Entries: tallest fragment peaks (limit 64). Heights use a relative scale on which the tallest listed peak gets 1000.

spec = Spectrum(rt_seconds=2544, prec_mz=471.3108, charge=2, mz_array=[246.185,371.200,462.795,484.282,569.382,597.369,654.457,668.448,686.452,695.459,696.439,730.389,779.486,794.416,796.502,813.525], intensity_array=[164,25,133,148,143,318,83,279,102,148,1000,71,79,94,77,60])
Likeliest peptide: RVDLIVVK
Confidence in the match: 99%
Other candidates: none
Theoretical neutral mass: 940.6070 Da; Matched intensity: 65%; Bonds covered: 5 of 7; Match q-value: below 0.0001; Precursor neutral mass: 940.607 Da
Ions assigned: y2 (246.19); b3 (371.20); precursor-17^2 (462.80); b4 (484.28); b5 (597.37); y6 (686.45); b6 (696.44)

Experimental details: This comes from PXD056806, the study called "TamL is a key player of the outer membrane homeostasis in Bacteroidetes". The material is from Flavobacterium johnsoniae. Enzyme: trypsin. What were the spectra measured on? timsTOF Pro.